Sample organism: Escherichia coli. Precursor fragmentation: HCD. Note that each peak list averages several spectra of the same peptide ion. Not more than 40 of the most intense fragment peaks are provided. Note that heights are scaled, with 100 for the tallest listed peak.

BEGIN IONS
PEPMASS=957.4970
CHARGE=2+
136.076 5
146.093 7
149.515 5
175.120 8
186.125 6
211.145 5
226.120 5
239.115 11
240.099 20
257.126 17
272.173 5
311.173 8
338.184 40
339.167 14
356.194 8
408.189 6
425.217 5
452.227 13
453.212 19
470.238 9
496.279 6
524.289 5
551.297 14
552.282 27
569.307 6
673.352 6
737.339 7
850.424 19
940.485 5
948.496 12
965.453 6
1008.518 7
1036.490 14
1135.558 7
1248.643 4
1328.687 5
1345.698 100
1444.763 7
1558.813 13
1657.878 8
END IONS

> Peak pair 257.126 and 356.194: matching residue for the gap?
The spacing of 99.068 matches valine (V), whose residue mass is 99.068.

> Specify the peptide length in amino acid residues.
Number of residues: 16.

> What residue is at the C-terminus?
Arginine (R)

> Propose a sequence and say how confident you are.
QQVNVPLVADIHFDYR
Confidence: 99%

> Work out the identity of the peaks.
[(136.076, "Y immonium"), (175.120, "y1"), (211.145, "internal-PL"), (239.115, "b2-H2O"), (240.099, "b2-NH3"), (257.126, "b2"), (311.173, "internal-NVP"), (338.184, "y2"), (339.167, "b3-NH3"), (356.194, "b3"), (452.227, "b4-H2O"), (453.212, "y3"), (470.238, "b4"), (496.279, "internal-PLVAD"), (551.297, "b5-H2O"), (552.282, "b5-NH3"), (569.307, "b5"), (673.352, "y11^2"), (737.339, "y5"), (850.424, "y6"), (948.496, "parent-H2O^2"), (965.453, "y7"), (1036.490, "y8"), (1135.558, "y9"), (1248.643, "y10"), (1345.698, "y11"), (1444.763, "y12"), (1558.813, "y13"), (1657.878, "y14")]

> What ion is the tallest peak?
Ion: y11. m/z: 1345.698. Corresponds to the last 11 residues (PLVADIHFDYR), charge 1+.

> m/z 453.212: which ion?
m/z 453.212 is due to y3, that is, the last 3 residues (DYR), charge 1+.

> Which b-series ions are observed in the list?
b2, b3, b4 and b5.

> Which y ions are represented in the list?
y1, y2, y3, y5, y6, y7, y8, y9, y10, y11, y12, y13 and y14.